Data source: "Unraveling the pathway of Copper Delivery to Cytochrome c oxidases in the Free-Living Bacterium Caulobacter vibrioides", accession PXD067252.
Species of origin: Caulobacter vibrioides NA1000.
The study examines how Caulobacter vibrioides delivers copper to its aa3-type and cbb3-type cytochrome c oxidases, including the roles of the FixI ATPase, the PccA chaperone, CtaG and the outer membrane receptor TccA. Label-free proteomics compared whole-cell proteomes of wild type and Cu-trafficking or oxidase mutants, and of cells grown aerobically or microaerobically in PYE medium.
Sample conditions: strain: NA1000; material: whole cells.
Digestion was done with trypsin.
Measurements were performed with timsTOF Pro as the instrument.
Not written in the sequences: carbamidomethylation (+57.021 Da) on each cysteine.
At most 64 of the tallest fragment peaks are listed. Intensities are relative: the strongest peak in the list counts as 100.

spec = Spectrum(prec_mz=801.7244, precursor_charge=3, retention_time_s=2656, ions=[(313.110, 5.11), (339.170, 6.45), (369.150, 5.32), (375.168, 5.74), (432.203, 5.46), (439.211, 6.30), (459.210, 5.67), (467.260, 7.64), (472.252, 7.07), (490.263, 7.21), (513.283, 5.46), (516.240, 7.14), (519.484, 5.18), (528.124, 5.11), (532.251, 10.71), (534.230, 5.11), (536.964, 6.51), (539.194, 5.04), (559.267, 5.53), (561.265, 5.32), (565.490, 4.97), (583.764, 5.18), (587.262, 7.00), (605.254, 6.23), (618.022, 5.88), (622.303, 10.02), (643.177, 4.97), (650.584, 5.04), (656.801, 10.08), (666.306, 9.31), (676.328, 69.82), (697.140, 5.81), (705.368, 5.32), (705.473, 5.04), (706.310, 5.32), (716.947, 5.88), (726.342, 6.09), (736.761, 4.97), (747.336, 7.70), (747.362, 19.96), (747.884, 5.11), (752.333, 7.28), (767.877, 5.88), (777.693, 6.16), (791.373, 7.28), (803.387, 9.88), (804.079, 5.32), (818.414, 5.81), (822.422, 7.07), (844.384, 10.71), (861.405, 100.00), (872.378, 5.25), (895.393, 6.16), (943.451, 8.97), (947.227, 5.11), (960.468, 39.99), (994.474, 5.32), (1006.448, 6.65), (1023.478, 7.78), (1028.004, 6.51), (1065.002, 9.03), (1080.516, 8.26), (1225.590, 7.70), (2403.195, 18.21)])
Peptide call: GFQSNAFTGLGYSLVNAGEESVR [fairly high]
Molecular formula: C105H159N29O36
Calculated monoisotopic mass: 2402.1503 Da
Precursor error: +0.5 ppm
Bond coverage: 9 of 22
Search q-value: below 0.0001
Source protein: TonB-dependent receptor (CCNA_01042, A0A0H3C705)
Taxon: Caulobacter vibrioides
Measured neutral mass: 2402.151 Da
Peak identities: y4-H2O (472.25), y4 (490.26), b5 (534.23), b6-H2O (587.26), y6 (676.33), y7 (747.36), b7 (752.33), y8-NH3 (844.38), y8 (861.41), y9-NH3 (943.45), y9 (960.47), b10-NH3 (1006.45), b10 (1023.48), b11 (1080.52)